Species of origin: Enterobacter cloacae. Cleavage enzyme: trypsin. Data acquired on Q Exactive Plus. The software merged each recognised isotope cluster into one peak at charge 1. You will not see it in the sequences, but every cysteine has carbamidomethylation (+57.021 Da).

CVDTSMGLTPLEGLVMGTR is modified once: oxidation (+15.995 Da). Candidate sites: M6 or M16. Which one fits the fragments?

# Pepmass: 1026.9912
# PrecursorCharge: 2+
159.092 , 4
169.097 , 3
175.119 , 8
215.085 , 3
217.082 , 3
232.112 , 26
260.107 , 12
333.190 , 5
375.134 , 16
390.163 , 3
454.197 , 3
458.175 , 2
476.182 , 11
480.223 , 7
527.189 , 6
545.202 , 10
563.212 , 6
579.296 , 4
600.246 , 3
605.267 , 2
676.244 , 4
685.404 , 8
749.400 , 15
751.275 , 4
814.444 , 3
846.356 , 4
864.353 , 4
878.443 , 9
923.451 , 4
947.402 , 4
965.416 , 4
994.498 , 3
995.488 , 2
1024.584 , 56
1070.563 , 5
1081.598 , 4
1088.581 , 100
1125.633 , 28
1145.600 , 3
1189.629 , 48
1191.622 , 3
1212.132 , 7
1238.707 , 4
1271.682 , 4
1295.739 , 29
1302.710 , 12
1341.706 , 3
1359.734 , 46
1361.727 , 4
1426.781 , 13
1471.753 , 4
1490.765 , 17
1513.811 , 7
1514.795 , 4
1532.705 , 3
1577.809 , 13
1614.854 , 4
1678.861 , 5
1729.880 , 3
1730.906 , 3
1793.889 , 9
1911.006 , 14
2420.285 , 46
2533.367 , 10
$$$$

The modification lies on M16, hence CVDTSMGLTPLEGLVM[Oxidation]GTR. With the modification on M16 there is a fit to y10 at 1088.581, y11 at 1189.629 and y13 at 1359.734; with it on M6 there is not.

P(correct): 99%
Peak assignments: 175.119 is y1; 217.082 is DT internal; 232.112 is a2; 260.107 is b2; 333.190 is y3; 375.134 is b3; 458.175 is b4-H2O; 476.182 is b4; 480.223 is y4; 545.202 is b5-H2O; 563.212 is b5; 579.296 is y5; 676.244 is b6-H2O; 685.404 is y7-CH4SO; 749.400 is y7; 751.275 is b7; 814.444 is y8-CH4SO; 846.356 is b8-H2O; 878.443 is y8; 947.402 is b9-H2O; 965.416 is b9; 1024.584 is y10-CH4SO; 1070.563 is y10-H2O; 1088.581 is y10; 1125.633 is y11-CH4SO; 1189.629 is y11; 1238.707 is y12-CH4SO; 1295.739 is y13-CH4SO; 1302.710 is y12; 1359.734 is y13; 1426.781 is y14-CH4SO; 1490.765 is y14; 1513.811 is y15-CH4SO; 1577.809 is y15; 1614.854 is y16-CH4SO; 1678.861 is y16; 1729.880 is y17-CH4SO; 1793.889 is y17